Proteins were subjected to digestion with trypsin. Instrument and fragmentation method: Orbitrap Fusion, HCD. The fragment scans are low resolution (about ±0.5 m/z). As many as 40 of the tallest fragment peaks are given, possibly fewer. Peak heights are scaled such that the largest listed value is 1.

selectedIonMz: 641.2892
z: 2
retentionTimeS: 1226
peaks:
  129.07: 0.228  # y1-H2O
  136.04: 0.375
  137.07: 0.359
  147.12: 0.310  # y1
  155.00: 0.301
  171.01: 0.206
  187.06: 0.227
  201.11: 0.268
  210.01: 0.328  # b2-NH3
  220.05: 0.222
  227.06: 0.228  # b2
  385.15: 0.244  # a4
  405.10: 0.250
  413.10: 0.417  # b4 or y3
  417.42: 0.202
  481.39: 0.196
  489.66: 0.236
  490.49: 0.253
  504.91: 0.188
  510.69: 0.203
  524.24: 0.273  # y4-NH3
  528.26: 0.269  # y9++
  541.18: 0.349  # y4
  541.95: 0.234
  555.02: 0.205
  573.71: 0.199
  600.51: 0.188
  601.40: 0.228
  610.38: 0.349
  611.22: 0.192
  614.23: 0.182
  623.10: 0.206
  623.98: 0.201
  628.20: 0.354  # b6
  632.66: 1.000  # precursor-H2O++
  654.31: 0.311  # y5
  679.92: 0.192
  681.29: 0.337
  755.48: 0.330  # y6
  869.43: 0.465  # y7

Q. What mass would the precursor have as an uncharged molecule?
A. From (m/z − 1.00728) × 2 we get 1280.564 Da.

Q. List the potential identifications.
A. [Gln->pyro-Glu]-QDGENTLQHEK
Posterior probability: 99%

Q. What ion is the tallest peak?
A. m/z 632.66, ion precursor-H2O++, the whole peptide after loss of water.

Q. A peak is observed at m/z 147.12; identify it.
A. It is y1 at m/z 147.12: the last residue (K), charge 1+.

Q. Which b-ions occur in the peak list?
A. b2 and b6.

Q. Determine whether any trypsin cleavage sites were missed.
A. Zero missed sites.